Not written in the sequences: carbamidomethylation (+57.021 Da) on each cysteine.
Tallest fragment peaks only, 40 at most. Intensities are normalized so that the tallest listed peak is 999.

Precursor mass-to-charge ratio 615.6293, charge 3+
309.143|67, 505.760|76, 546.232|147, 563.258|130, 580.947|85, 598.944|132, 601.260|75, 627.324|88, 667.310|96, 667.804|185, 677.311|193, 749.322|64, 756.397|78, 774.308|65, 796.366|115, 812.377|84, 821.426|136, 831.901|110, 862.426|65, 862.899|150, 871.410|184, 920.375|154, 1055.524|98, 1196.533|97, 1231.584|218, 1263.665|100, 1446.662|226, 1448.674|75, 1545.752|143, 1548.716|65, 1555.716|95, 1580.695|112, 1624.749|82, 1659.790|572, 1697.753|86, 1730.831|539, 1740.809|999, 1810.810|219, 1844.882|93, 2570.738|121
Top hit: NANVLHYIENNQQCK
ID confidence: almost certain, 99%
Modified residues: only the fixed ones | Formula: C77H121N25O26S | Precursor mass error: +1.4 ppm | Intensity explained: 38% | Bonds covered: 9 of 14 | Measured neutral mass: 1843.866 Da | Peptide ends: one end was not made by the enzyme | Residues whose order the peaks leave open: Y7-I8, E9-N10, Q12-K15
Annotation: y4 (563.26) | y5 (677.31) | y7 (920.38) | y9 (1196.53) | y10^2+ (667.31) | y11 (1446.66) | y12 (1545.75) | y13 (1659.79) | y14 (1730.83) | y4-NH3 (546.23) | y6-NH3 (774.31) | precursor (1844.88)

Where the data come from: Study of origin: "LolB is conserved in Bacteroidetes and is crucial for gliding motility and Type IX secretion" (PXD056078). Taxonomy: Flavobacterium johnsoniae. Cleavage enzyme: trypsin. The data come from timsTOF Pro.